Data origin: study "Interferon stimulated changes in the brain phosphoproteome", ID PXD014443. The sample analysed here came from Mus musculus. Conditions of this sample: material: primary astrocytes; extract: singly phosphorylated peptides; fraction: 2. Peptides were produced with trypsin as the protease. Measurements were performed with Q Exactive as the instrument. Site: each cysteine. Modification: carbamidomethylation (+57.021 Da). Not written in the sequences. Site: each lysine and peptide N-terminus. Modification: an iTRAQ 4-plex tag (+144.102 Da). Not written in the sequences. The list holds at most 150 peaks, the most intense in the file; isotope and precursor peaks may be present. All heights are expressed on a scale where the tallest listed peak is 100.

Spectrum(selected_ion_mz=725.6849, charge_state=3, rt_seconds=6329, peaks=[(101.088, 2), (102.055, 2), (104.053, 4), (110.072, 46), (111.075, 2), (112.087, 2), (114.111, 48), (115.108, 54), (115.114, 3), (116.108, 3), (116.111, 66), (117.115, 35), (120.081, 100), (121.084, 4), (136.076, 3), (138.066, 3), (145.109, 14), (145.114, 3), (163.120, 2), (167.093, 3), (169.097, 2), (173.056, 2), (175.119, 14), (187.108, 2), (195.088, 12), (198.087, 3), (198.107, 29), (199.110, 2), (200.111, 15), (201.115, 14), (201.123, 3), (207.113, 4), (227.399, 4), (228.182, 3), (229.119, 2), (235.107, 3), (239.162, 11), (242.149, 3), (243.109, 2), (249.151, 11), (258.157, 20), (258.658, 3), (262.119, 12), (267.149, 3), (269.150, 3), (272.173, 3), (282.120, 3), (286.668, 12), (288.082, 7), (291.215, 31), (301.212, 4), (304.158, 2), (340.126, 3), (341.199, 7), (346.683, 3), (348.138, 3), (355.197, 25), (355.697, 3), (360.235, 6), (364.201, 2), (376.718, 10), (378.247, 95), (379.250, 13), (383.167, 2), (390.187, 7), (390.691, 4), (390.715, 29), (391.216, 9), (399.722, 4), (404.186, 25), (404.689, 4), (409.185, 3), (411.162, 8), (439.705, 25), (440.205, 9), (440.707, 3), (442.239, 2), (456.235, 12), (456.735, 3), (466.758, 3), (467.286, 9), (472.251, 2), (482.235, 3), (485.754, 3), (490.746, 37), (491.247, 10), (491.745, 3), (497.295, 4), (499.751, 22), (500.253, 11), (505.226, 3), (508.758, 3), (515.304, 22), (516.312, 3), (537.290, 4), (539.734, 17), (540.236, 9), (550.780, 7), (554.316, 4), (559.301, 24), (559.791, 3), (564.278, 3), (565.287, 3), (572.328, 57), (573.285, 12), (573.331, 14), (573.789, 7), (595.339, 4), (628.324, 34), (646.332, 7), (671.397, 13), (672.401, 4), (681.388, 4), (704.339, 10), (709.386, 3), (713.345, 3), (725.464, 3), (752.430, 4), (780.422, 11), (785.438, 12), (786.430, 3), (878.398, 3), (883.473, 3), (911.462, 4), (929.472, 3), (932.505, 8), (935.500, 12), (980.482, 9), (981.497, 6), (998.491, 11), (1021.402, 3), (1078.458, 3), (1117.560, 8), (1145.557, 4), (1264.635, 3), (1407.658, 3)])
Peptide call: RPS(ph)QNAMSFFNVGHSK
P(correct): 0.99
Alternatives: nothing close
Modified residues: phosphorylation on S3; Formula: C86[13C]6H144N27[15N]2O28PS; Theoretical neutral mass: 2174.0336 Da; Explained intensity: 71%; Backbone bonds with an ion: 11 of 15; From protein: Oxysterol-binding protein-related protein 11 (Osbpl11, Q8CI95); Position in protein: 192-207; Observed mass: 2174.033 Da
Peak assignments: 104.053 -> imm M, 110.072 -> imm H, 111.075 -> imm H isotope, 112.087 -> imm R-NH3, 114.111 -> reporter ion, 115.108 -> reporter ion, 115.114 -> reporter ion, 116.108 -> reporter ion, 116.111 -> reporter ion, 117.115 -> reporter ion, 120.081 -> imm F, 121.084 -> imm F isotope, 145.109 -> tag ion, 167.093 -> internal-GH-CO, 195.088 -> internal-GH, 207.113 -> internal-SF-CO, 235.107 -> internal-SF, 243.109 -> internal-QN, 249.151 -> y3-H2O++, 258.157 -> y3++, 258.658 -> y3++ isotope, 262.119 -> internal-FN, 282.120 -> internal-GHS, 286.668 -> y4++, 291.215 -> y1, 301.212 -> b1, 355.197 -> b5-H3PO4++, 355.697 -> b5-H3PO4++ isotope, 360.235 -> y2-H2O, 378.247 -> y2, 379.250 -> y2 isotope, 390.715 -> b6-H3PO4++, 391.216 -> b6-H3PO4++ isotope, 404.186 -> b5++, 404.689 -> b5++ isotope, 409.185 -> internal-FFN, 439.705 -> b6++, 440.205 -> b6++ isotope, 440.707 -> b6++ 2nd isotope, 456.235 -> b7-H3PO4++, 456.735 -> b7-H3PO4++ isotope, 466.758 -> y7++, 467.286 -> b3-H3PO4, 497.295 -> y3-H2O, 499.751 -> b8-H3PO4++, 500.253 -> b8-H3PO4++ isotope, 505.226 -> b7++, 515.304 -> y3, 516.312 -> y3 isotope, 539.734 -> b8-H2O++, 540.236 -> b8-H2O++ isotope, 554.316 -> y4-H2O, 572.328 -> y4, 573.285 -> b9-H3PO4++, 573.331 -> y4 isotope, 573.789 -> b9-H3PO4++ isotope, 595.339 -> b4-H3PO4, 671.397 -> y5, 672.401 -> y5 isotope, 709.386 -> b5-H3PO4, 780.422 -> b6-H3PO4, 785.438 -> y6, 878.398 -> b6, 911.462 -> b7-H3PO4, 932.505 -> y7, 998.491 -> b8-H3PO4, 1078.458 -> b8-H2O, 1145.557 -> b9-H3PO4